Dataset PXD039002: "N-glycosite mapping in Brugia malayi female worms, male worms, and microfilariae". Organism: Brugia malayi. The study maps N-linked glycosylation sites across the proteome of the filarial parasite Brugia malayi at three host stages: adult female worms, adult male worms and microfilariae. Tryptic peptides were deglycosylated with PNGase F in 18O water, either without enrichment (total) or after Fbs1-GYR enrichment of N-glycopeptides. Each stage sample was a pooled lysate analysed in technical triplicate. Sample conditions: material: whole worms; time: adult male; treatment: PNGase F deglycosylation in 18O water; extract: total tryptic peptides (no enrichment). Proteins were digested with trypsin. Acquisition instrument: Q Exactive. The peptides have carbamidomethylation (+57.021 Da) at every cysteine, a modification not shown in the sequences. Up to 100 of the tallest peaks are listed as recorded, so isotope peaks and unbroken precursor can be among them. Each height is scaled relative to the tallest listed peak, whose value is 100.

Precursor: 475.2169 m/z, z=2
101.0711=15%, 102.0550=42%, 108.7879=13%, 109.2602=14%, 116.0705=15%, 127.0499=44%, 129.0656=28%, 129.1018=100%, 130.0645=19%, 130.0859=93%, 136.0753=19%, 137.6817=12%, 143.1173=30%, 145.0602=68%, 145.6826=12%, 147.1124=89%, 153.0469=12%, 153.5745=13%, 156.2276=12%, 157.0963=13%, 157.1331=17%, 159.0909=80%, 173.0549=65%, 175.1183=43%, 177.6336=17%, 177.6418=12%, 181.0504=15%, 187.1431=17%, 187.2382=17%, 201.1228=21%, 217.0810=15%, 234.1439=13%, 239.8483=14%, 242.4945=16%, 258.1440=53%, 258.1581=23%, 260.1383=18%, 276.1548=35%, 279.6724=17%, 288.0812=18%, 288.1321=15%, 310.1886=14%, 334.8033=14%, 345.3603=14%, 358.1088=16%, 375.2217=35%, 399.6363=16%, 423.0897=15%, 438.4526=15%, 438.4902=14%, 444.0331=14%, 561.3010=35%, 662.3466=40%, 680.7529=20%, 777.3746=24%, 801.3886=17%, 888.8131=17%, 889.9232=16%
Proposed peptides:
1. DGDTWVEK | very strong, 99%
Chemical formula: C41H60N10O16
Calculated mass: 948.4189 Da
Error: +0.4 ppm
Measured neutral mass: 948.419 Da
Stretches of unproven order: D1-G2
Marked peaks: 102.06 Imm-E, 129.10 y1-H2O, 130.09 y1-NH3, 145.06 a2, 147.11 y1, 159.09 Imm-W, 173.05 b2, 217.08 internal-DT, 258.14 y2-H2O, 260.14 internal-TW-CO, 276.15 y2, 288.08 b3, 288.13 internal-TW, 375.22 y3, 561.30 y4, 662.35 y5, 777.37 y6